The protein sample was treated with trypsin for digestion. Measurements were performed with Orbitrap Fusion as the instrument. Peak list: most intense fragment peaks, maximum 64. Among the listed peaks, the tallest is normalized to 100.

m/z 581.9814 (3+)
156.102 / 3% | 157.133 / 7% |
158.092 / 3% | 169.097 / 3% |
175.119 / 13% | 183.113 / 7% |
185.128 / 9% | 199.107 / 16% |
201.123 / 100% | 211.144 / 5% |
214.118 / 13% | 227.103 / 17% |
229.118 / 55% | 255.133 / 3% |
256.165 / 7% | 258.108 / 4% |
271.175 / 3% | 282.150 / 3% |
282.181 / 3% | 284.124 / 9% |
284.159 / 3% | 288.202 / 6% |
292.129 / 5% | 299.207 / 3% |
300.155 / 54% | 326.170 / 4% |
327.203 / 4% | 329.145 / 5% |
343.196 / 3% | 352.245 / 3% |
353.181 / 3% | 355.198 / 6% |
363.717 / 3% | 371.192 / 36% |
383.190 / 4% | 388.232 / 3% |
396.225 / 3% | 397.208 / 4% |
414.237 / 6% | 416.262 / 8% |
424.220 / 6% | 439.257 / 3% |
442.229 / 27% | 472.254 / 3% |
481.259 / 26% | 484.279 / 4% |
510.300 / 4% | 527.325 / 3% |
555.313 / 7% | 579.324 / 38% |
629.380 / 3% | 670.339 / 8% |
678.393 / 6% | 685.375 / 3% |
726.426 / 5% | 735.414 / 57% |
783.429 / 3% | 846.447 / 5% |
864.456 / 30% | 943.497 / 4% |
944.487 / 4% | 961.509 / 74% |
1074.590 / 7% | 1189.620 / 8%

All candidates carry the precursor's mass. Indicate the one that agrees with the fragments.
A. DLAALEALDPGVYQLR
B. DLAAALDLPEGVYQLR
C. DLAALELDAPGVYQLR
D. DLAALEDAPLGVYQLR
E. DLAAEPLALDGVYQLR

The answer is B. The counts of b and y ions that match are 10 for A, 18 for B, 10 for C, 10 for D and 9 for E.

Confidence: near certain, 99%
Fragment assignments:
mz,ion
157.13,LA-CO internal
158.09,y1-NH3
175.12,y1
185.13,LA internal
199.11,PE-CO internal
201.12,a2
211.14,LP internal
214.12,AAA internal
227.10,PE internal
229.12,b2
256.17,LAA internal
271.18,y2-NH3
284.12,PEG internal
288.20,y2
292.13,YQ internal
300.16,b3
326.17,DLP internal
327.20,LAAA internal
343.20,a4
353.18,b4-H2O
371.19,b4
383.19,PEGV internal
397.21,LPEG internal
414.24,a5
416.26,y3
424.22,b5-H2O
439.26,LDLP internal
442.23,b5
472.25,y8-H2O 2+
481.26,y8 2+
555.31,b6
579.32,y4
670.34,b7
678.39,y5
735.41,y6
783.43,b8
846.45,y7-H2O
864.46,y7
943.50,y8-H2O
944.49,y8-NH3
961.51,y8
1074.59,y9
1189.62,y10